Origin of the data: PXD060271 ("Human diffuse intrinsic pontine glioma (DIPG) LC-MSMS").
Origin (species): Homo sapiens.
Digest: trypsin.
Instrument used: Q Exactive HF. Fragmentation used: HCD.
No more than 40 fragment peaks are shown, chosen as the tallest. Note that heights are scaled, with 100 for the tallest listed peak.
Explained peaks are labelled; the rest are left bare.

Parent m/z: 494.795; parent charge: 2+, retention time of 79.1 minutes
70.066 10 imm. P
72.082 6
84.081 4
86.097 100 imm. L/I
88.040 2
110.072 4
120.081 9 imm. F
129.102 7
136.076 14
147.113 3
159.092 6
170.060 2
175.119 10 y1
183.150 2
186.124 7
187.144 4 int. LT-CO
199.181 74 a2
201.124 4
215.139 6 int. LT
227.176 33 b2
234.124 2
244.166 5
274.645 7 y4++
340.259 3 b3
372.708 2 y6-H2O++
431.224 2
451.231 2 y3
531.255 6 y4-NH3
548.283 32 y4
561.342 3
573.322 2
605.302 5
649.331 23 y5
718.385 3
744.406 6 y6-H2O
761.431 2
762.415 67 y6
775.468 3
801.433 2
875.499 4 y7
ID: LILTPFER (0.99)
Matched intensity: 82% | Cleavages seen: 6 of 7 | Protein's organism: Homo sapiens | Residues the ladder does not order: F6-E7